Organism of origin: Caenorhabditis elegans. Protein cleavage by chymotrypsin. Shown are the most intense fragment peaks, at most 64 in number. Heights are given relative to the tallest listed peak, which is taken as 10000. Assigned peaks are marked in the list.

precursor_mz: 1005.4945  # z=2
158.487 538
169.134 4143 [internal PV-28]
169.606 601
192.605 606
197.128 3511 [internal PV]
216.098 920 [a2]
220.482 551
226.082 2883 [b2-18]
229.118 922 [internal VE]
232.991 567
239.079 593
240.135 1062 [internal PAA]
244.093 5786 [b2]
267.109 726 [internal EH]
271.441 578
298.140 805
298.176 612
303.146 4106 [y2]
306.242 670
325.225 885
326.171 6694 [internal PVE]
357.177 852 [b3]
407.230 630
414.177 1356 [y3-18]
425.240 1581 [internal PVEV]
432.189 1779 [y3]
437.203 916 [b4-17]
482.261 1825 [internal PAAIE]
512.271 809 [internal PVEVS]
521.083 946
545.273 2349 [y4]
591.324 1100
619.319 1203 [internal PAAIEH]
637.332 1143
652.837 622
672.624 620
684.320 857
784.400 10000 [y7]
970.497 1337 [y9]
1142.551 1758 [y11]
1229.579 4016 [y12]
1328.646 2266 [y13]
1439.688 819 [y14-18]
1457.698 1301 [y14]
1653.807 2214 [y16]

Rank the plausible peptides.
ENIPVEVSGDSVPAAIEHF
Chance of being right: 0.99

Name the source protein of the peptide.
RNA helicase (vbh-1, Q65XX1), residues 123 to 141.